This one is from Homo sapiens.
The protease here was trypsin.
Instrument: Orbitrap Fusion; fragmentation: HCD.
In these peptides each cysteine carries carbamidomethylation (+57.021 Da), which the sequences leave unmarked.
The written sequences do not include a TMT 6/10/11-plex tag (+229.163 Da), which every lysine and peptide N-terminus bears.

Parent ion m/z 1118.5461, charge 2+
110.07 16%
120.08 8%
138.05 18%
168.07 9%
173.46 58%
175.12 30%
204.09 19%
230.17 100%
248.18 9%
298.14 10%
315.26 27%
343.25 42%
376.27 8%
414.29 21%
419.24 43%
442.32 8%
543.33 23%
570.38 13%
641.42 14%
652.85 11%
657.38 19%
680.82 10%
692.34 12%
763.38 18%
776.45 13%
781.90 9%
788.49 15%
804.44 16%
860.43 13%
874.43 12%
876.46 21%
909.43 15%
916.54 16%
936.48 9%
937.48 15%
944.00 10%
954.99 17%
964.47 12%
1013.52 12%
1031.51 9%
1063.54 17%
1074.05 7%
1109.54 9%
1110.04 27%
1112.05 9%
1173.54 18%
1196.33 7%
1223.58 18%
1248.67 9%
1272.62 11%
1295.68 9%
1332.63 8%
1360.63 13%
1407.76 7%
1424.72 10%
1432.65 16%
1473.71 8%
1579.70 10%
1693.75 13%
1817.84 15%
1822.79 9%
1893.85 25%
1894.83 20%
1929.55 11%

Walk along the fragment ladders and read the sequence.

The precursor appears at m/z 1118.5461 with charge 2+; its neutral mass is 2235.078 Da.

For the y series, read from the C-terminus and start from water plus a proton (19.018):
y1 175.12: +156.10 = R
y3 419.24: +244.12 = a mass that would fit F + P, or L/I + M
y? 692.34: +273.10 = a mass that would fit C(+57.02) + L/I, or S + W
y? 763.38: +71.04 = A
y? 876.46: +113.08 = L/I
y? 1013.52: +137.06 = H
y? 1173.54: +160.02 = C(+57.02)
y? 1272.62: +99.08 = V
y? 1432.65: +160.03 = C(+57.02)
y? 1579.70: +147.05 = F
y? 1693.75: +114.05 = N
y? 1822.79: +129.04 = E
Going from the last y ion to the whole peptide (MH+): 413.29 = a mass that would fit A + L/I, after taking off the terminal +229.16

Take a proton (1.007) as the start and read the b series from the N-terminus:
b1 343.25: +342.24 = L/I with the terminal +229.16
b2 414.29: +71.04 = A
b3 543.33: +129.04 = E
b4 657.38: +114.05 = N
b5 804.44: +147.06 = F
b6 964.47: +160.03 = C(+57.02)
b7 1063.54: +99.07 = V
b8 1223.58: +160.04 = C(+57.02)
b9 1360.63: +137.05 = H
b10 1473.71: +113.08 = L/I
b? 1817.84: +344.13 = residues left unassigned
(MH+ - H2O) less the final b ion: 400.23 = residues left unassigned

Together the steps give LAENFCVCHLA(273.10 Da)(244.12 Da)R, with each open stretch written as its mass. Leu and Ile weigh the same, so both are written L.

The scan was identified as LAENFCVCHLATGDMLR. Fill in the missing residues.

273.10 Da is TGD, whose residues add up to 273.096.
244.12 Da is ML, whose residues add up to 244.125.
Peptide mass: 2235.080 Da (calculated).

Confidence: 99%
Marked peaks: {"cleaved tag": 230.17, "y3": 419.24, "b1": 343.25, "y1": 175.12, "p-NH3 2+": 1110.04, "a1": 315.26, "y16": 1893.85, "b3": 543.33, "b2": 414.29, "y8": 876.46, "b4": 657.38, "y10": 1173.54, "y7": 763.38, "b8": 1223.58, "b7": 1063.54, "y12": 1432.65, "b5": 804.44, "immonium H": 110.07, "b14 2+": 909.43, "b14": 1817.84, "a5": 776.45, "y14": 1693.75, "b9": 1360.63, "b6": 964.47, "y6": 692.34, "y9": 1013.52, "y11": 1272.62, "y13": 1579.70, "b9 2+": 680.82, "y15": 1822.79, "p-H2O 2+": 1109.54, "a6": 936.48, "b10": 1473.71, "a9": 1332.63, "immonium F": 120.08}